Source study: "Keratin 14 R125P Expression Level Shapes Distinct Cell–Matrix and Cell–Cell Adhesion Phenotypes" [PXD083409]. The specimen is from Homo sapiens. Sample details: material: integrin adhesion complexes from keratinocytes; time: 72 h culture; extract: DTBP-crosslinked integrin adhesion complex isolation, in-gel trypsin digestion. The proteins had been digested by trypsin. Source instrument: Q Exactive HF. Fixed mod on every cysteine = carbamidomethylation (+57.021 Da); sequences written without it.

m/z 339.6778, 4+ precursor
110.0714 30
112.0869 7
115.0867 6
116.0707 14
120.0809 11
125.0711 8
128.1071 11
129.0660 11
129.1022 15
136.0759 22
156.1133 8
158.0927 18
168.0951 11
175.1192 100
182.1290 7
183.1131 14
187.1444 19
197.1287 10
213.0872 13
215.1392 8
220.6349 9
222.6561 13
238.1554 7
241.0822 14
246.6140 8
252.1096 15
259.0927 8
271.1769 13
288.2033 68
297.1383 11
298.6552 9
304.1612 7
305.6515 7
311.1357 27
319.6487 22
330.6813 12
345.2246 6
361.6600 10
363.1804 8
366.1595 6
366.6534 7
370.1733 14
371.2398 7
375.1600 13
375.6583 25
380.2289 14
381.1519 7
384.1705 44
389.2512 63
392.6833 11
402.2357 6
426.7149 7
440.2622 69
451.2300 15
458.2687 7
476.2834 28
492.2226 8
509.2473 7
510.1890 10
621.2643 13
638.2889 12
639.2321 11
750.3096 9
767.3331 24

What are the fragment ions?
- y1 +R, 175.1192
- y2 +L, 288.2033
- y3 +T, 389.2512
- y4 +S, 476.2834
- b4, 509.2473
- b5 +E, 638.2889
- b5++, 319.6487
- b6 +E, 767.3331
- b6++, 384.1705
- y1-NH3, 158.0927
- y2-NH3, 271.1769
- y3-H2O, 371.2398
- y4-H2O, 458.2687
- b3-NH3, 363.1804
- b4-NH3, 492.2226
- b4-NH3++, 246.6140
- b5-NH3, 621.2643
- b5-NH3++, 311.1357
- b6-NH3, 750.3096
- b6-NH3++, 375.6583
- int. TL-CO, 187.1444
- int. TL-H2O, 197.1287
- int. TL, 215.1392
- int. EE-H2O, 241.0822
- int. NH, 252.1096
- int. EE, 259.0927
- int. NHE, 381.1519
- imm(H), 110.0714
- imm(R-NH3), 112.0869

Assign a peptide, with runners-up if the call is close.
KNHEEEISTLR (almost certain, 99%)

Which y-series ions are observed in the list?
y1, y2, y3 and y4.

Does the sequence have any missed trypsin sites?
Number missed: 1, directly after K1.

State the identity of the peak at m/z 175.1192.
m/z 175.1192 represents y1, namely the last residue (R), charge 1+.